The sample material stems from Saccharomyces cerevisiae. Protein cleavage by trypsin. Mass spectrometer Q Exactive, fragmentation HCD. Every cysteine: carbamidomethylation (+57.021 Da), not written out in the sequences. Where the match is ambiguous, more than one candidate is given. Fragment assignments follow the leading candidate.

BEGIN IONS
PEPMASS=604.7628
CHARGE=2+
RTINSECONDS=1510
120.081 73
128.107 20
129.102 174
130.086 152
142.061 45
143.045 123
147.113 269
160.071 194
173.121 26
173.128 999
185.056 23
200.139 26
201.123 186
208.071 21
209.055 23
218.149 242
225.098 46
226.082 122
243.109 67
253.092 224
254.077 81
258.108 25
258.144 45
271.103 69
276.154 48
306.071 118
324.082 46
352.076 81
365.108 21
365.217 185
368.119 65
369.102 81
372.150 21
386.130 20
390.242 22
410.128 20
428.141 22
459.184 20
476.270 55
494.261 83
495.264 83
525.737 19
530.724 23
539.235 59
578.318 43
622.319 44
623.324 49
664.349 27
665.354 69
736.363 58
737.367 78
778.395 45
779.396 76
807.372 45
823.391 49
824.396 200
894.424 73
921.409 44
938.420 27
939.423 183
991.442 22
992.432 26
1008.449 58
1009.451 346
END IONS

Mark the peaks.
147.113 -> y1; 218.149 -> y2; 365.217 -> y3; 494.261 -> y4; 622.319 -> y5; 736.363 -> y6; 823.391 -> y7; 938.420 -> y8; 143.045 -> b1; 271.103 -> b2; 386.130 -> b3; 129.102 -> y1-H2O; 130.086 -> y1-NH3; 200.139 -> y2-H2O; 201.123 -> y2-NH3; 253.092 -> b2-H2O; 254.077 -> b2-NH3; 368.119 -> b3-H2O; 369.102 -> b3-NH3; 243.109 -> a2; 372.150 -> int(NQE); 459.184 -> int(SNQE); 120.081 -> imm(F)

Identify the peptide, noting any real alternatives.
(fo)-NQDSNQEFAK (high, 85%)

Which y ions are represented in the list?
y1, y2, y3, y4, y5, y6, y7 and y8.

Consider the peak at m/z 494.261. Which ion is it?
The peak at m/z 494.261 comes from y4, that is, the last 4 residues (EFAK), charge 1+.

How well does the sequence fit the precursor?
Error +0.4 ppm vs. calculated m/z 604.7625.